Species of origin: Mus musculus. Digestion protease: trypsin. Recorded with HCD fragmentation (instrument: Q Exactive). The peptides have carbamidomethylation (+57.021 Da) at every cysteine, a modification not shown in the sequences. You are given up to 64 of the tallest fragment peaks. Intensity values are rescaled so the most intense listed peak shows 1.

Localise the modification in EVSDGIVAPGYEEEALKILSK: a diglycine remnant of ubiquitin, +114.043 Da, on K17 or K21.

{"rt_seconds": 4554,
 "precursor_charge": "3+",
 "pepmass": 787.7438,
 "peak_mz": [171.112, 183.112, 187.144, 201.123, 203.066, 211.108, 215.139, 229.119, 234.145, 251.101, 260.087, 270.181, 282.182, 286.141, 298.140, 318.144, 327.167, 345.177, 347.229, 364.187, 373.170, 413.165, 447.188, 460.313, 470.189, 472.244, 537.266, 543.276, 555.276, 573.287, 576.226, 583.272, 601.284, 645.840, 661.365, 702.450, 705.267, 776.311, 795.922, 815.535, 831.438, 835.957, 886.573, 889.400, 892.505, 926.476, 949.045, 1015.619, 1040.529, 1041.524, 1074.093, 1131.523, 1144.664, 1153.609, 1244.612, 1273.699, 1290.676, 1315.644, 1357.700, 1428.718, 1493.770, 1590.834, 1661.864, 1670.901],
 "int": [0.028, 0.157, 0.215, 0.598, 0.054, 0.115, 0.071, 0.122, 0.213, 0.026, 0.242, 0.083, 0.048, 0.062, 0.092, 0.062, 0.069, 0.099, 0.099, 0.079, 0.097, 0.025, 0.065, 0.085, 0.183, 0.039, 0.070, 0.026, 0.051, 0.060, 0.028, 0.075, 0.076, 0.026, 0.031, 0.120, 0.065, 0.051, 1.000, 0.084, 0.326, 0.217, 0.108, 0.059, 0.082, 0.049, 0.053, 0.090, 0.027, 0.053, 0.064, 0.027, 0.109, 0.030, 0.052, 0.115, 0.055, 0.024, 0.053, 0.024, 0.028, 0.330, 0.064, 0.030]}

For y_2 at 234.145, y_3 at 347.229 and y_4 at 460.313, K17 gives a match and placement on K21 gives none. Position of the modification: K17. Written out: EVSDGIVAPGYEEEALK(gg)ILSK.

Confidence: 99%
Fragment annotation: 171.112 = GI internal | 201.123 = a_2 | 203.066 = SD internal | 211.108 = b_2-H2O | 229.119 = b_2 | 234.145 = y_2 | 260.087 = SDG internal | 270.181 = GIV internal | 286.141 = DGI internal | 298.140 = b_3-H2O | 318.144 = PGY internal | 347.229 = y_3 | 373.170 = SDGI internal | 413.165 = b_4-H2O | 447.188 = PGYE internal | 460.313 = y_4 | 470.189 = b_5-H2O | 573.287 = a_6 | 576.226 = PGYEE internal | 583.272 = b_6-H2O | 601.284 = b_6 | 702.450 = y_5 | 795.922 = y_13(2+) | 815.535 = y_6 | 831.438 = y_14(2+) | 886.573 = y_7 | 1015.619 = y_8 | 1144.664 = y_9 | 1273.699 = y_10 | 1590.834 = y_13 | 1661.864 = y_14
Probable co-eluting peptide: TLSYLLPAIVHINHQPFLER [z=3] - 215.139 = b_2 | 661.365 = y_5 | 1040.529 = y_8 | 1153.609 = y_9 | 1290.676 = y_10 | 1670.901 = y_14